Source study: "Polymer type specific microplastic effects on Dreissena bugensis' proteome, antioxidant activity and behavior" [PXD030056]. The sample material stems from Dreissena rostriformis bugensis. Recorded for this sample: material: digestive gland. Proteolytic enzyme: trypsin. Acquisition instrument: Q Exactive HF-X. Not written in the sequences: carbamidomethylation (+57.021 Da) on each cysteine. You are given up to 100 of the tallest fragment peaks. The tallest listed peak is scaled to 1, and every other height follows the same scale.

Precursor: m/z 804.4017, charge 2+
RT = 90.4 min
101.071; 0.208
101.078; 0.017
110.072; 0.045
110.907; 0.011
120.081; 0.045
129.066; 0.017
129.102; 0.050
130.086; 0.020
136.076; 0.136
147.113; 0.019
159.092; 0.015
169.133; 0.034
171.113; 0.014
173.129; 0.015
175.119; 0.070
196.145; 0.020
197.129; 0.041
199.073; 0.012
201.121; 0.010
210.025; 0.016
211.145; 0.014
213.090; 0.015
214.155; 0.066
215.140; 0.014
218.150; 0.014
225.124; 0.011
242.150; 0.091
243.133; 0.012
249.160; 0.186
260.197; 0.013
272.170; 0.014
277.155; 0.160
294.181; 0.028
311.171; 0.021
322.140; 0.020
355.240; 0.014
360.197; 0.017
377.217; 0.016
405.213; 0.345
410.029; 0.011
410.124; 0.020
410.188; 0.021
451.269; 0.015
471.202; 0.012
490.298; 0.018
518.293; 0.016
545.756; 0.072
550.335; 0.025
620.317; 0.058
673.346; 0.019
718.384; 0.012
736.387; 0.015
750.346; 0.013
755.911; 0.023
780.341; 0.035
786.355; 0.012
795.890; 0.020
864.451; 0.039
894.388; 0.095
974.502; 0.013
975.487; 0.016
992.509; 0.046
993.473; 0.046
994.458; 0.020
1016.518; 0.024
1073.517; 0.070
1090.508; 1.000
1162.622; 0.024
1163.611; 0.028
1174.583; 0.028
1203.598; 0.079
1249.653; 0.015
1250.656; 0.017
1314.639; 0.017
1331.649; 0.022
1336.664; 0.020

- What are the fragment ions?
  175.119 y1 +R | 360.197 y3 +NA | 620.317 y5 +PY | 780.341 y6 +C | 894.388 y7 +N | 993.473 y8 +V | 1090.508 y9 +P | 545.756 y9^2 | 1203.598 y10 +I | 1331.649 y11 +Q | 277.155 b2 +YL | 405.213 b3 +Q | 518.293 b4 +I | 1314.639 y11-NH3 | 249.160 a2 | 377.217 a3 | 795.890 parent-NH3^2 | 169.133 internal-PV-CO | 197.129 internal-PV | 211.145 internal-IP | 214.155 internal-LQ-CO | 242.150 internal-LQ | 311.171 internal-PVN | 471.202 internal-PVNC | 101.071 Imm-Q | 136.076 Imm-Y

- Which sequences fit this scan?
  1. YLQIPVNCPYNAR (confidence 99%)

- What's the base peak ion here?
  m/z 1090.508 is assigned as y9, that is, the last 9 residues (PVNCPYNAR), charge 1+.

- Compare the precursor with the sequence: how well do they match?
  Compared with the calculated m/z (804.4036), the error amounts to -2.3 ppm.

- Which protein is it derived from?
  Catalase (DPMN_042125, A0A9D4D0J2, Dreissena polymorpha), residues 372 to 384 (not unique: other genes encoding it, 2).